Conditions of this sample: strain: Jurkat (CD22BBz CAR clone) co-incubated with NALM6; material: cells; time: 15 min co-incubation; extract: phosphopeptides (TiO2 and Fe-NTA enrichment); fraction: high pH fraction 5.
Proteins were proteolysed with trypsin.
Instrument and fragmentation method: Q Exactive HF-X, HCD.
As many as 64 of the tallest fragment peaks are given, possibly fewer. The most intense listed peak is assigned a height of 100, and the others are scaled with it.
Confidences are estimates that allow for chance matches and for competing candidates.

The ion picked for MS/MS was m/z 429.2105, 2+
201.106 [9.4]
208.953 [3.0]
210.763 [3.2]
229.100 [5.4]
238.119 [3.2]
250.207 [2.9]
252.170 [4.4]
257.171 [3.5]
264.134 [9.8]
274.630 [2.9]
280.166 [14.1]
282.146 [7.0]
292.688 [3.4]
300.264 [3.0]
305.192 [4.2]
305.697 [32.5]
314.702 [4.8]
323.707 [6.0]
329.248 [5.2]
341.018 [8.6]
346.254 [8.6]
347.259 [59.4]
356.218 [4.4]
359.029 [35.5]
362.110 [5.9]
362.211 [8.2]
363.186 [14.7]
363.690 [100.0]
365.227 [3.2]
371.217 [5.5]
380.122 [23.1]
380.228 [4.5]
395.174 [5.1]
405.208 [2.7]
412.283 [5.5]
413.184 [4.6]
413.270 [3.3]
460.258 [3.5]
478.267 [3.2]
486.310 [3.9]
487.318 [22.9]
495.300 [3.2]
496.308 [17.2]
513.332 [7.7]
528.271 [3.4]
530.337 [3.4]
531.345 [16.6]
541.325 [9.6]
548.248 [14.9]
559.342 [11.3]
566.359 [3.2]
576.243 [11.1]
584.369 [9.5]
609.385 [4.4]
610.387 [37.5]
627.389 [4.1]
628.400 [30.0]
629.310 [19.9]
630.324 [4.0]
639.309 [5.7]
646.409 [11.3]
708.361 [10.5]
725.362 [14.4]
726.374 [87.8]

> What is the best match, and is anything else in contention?
MPTT(ph)PVK(+4) (85%); else MPT(ph)TPVK(+4) (10%)

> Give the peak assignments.
201.106 = a(2)+, 229.100 = b(2)+, 250.207 = y(2)+, 314.702 = y(6)-H3PO4++, 329.248 = y(3)-H2O+, 347.259 = y(3)+, 362.110 = int. PTT(ph)-H2O, 363.690 = y(6)++, 380.122 = int. PTT(ph), 413.184 = b(4)-H3PO4+, 528.271 = y(4)+, 531.345 = y(5)-H3PO4+, 576.243 = int. PTT(ph)PV, 628.400 = y(6)-H3PO4+, 708.361 = y(6)-H2O+, 726.374 = y(6)+